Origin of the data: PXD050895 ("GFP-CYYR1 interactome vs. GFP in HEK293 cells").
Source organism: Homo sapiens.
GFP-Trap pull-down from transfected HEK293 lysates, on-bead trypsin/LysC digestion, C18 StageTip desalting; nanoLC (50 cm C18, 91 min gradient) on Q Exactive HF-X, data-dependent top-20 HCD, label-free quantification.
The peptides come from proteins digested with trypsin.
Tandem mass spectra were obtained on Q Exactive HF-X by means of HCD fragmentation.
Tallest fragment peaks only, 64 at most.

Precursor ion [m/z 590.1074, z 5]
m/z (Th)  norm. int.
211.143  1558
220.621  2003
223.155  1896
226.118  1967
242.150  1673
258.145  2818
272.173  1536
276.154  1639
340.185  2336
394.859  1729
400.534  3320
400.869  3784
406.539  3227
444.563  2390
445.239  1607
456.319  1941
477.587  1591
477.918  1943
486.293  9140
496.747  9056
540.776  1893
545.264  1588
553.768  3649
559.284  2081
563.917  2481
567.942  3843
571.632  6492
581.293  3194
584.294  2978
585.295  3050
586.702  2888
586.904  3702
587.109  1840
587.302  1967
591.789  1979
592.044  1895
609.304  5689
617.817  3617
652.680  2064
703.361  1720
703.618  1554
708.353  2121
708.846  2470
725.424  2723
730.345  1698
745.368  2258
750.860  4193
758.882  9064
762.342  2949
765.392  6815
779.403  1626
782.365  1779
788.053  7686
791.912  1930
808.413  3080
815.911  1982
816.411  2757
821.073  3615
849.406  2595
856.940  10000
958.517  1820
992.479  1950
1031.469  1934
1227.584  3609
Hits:
1. HIRLENNDNKPVTNSRDTQEVPLEK [fairly confident, 90%]
Calculated mass: 2945.4955 Da
Error: +1.7 ppm
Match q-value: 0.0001
Precursor neutral mass: 2945.501 Da
Order not fixed by the main ion series: H1-D8, N14-E20, P22-L23, E24-K25
Ion assignments:
y15++ 856.940
y4+ 486.293
y13++ 758.882
b8++ 496.747
b20+++ 788.053
y15+++ 571.632
b10-NH3++ 609.304
precursor-NH3^5 isotope 586.904
b9++ 553.768
b10++ 617.817
b21+++ 821.073
y14++ 808.413
precursor-NH3^5 586.702
y2-H2O+ 258.145
b11+++ 444.563
PLE internal 340.185
y12++ 708.353
b8+ 992.479
b12+++ isotope 477.918
a2+ 223.155
precursor-NH3^5 2nd isotope 587.109
y2+ 276.154
b12+++ 477.587
PL internal 211.143